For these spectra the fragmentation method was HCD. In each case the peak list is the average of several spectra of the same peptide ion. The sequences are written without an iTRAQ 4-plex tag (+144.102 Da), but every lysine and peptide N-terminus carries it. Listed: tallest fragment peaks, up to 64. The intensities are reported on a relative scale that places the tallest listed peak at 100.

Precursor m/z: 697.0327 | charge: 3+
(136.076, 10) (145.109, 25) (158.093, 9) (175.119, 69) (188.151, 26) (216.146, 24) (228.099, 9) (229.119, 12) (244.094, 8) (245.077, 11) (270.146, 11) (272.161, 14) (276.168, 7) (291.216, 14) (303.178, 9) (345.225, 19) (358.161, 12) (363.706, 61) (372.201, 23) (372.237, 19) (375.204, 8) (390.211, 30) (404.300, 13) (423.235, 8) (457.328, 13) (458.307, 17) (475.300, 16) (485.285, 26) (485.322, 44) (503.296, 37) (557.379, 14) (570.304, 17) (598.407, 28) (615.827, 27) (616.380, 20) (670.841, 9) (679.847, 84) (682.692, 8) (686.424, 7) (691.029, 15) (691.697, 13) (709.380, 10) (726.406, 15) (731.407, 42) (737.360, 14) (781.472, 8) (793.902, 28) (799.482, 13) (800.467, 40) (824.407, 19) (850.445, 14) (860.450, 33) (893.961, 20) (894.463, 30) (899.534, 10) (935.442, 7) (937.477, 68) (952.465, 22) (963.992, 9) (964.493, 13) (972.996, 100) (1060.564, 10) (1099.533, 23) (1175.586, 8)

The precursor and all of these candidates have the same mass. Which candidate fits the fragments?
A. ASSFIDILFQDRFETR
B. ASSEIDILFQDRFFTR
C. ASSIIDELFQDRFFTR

ASSIIDELFQDRFFTR, choice C. b and y ions with a match: 8 for A, 13 for B and 19 for C.

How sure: firm, 99%
Labelled peaks: y10^2 679.85; y1 175.12; y15^2 937.48; y5^2 363.71; b6 731.41; b4 503.30; b7 860.45; y14^2 isotope 894.46; b3 390.21; y12^2 793.90; b4-H2O 485.29; a1 188.15; whole tag 145.11; b1 216.15; y8-NH3 1099.53; b3-H2O 372.20; y7-NH3 952.47; b5 616.38; y14^2 893.96; y6-NH3 824.41; y4 570.30; a4 475.30; parent-H2O^3 691.03; y5 726.41; y11^2 737.36; y13^2 850.45; IDE internal 358.16; ID internal 229.12; DE internal 245.08; y5-NH3 709.38; y10-H2O^2 670.84; y1-NH3 158.09; b2 303.18; y3 423.24; QD internal 244.09; y2 276.17